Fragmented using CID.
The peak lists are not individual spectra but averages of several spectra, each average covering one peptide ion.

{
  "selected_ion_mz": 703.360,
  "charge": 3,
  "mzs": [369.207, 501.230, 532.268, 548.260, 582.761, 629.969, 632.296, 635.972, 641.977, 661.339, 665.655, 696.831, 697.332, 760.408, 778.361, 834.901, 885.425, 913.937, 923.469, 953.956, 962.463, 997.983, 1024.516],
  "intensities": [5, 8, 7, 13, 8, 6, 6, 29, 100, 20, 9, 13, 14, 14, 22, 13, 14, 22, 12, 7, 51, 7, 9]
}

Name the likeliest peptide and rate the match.
IAPGTLYGSSHTYVLGTQDK
Match probability: 99%

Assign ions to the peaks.
  369.207 internal PGTL
  501.230 internal HTYV
  532.268 internal PGTLY
  548.260 y5
  641.977 y18+++
  661.339 y6
  665.655 y19+++
  696.831 y13++
  697.332 y13++ iso1
  760.408 y7
  778.361 y14++
  834.901 y15++
  885.425 y16++
  913.937 y17++
  923.469 y8
  953.956 y18-NH3++
  962.463 y18++
  997.983 y19++
  1024.516 y9